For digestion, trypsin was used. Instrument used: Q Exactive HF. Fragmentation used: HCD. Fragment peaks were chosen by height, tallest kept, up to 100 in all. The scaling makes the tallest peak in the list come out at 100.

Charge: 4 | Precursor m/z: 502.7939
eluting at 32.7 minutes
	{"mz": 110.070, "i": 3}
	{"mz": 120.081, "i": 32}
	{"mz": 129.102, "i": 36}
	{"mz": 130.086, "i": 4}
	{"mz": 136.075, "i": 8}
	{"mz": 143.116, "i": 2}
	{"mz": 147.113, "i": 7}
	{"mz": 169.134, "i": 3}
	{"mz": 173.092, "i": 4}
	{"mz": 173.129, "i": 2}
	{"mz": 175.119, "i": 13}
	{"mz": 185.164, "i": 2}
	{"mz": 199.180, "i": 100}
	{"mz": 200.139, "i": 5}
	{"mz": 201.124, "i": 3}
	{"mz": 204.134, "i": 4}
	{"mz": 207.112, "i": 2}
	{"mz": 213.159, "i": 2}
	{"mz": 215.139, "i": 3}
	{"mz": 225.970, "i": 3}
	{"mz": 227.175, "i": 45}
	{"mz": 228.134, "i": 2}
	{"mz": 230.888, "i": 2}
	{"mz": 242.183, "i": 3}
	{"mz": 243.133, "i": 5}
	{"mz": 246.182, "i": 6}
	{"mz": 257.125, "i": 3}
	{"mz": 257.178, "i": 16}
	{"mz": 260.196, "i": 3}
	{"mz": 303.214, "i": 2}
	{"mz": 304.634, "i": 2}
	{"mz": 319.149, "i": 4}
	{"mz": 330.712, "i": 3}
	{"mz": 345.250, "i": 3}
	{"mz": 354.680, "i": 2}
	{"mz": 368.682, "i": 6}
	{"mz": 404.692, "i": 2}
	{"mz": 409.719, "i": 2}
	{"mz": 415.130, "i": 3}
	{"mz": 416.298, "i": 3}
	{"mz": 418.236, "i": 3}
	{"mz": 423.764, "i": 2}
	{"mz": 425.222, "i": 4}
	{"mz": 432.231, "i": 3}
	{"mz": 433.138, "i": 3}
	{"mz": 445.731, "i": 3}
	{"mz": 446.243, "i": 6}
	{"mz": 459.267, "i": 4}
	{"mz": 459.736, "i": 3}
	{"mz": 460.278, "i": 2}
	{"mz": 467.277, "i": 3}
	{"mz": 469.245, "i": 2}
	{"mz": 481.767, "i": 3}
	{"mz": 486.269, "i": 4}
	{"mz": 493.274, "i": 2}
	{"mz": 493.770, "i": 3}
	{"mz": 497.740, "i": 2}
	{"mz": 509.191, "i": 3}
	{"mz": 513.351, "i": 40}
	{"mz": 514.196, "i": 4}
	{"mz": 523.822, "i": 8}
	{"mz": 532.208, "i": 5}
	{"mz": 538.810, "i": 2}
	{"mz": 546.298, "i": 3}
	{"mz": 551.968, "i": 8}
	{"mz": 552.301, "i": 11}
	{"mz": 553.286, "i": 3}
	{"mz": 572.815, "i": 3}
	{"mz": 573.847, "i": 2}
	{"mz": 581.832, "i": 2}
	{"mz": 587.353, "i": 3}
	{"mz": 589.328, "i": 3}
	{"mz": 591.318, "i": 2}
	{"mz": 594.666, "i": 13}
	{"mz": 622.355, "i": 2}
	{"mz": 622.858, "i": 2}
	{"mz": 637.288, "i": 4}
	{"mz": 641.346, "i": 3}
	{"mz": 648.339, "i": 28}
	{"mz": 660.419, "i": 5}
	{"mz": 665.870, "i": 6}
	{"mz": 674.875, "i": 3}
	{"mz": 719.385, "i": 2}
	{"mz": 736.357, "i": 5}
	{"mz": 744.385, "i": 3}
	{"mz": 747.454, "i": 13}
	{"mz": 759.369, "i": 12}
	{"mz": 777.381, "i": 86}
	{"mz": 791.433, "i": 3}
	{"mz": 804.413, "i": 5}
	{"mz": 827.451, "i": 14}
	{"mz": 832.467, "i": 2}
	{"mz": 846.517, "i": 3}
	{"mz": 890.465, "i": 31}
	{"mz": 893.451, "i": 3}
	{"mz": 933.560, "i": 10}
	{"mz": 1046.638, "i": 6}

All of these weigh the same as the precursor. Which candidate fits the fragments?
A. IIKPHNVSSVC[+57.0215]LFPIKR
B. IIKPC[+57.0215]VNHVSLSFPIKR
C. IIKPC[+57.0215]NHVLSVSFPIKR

IIKPC[+57.0215]NHVLSVSFPIKR, candidate C. Matching b and y ions: 13 for A, 16 for B and 21 for C.

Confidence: 99%
Annotated peaks: 110.070 -> Imm-H | 120.081 -> Imm-F | 169.134 -> b3-H2O++ | 173.129 -> internal LS-CO | 175.119 -> y1 | 185.164 -> internal VL-CO | 199.180 -> a2 | 200.139 -> y3-NH3++ | 201.124 -> internal LS | 213.159 -> internal VL | 227.175 -> b2 | 257.178 -> y4++ | 303.214 -> y2 | 330.712 -> y5++ | 416.298 -> y3 | 423.764 -> y7++ | 432.231 -> b7++ | 467.277 -> y8++ | 481.767 -> b8++ | 509.191 -> internal PC[+57.0215]NH | 513.351 -> y4 | 523.822 -> y9++ | 551.968 -> y14+++ | 552.301 -> y14+++ iso1 | 572.815 -> b10-H2O++ | 594.666 -> y15+++ | 622.355 -> b11-H2O++ | 622.858 -> b11-H2O++ iso1 | 660.419 -> y5 | 665.870 -> b12-H2O++ | 674.875 -> b12++ | 747.454 -> y6 | 827.451 -> y14++ | 846.517 -> y7 | 933.560 -> y8 | 1046.638 -> y9
Likely co-fragmented peptide: ILEGMDVVK/2 at m/z 502.28, with 147.113 -> y1 | 246.182 -> y2 | 345.250 -> y3 | 460.278 -> y4 | 591.318 -> y5 | 648.339 -> y6 | 777.381 -> y7 | 890.465 -> y8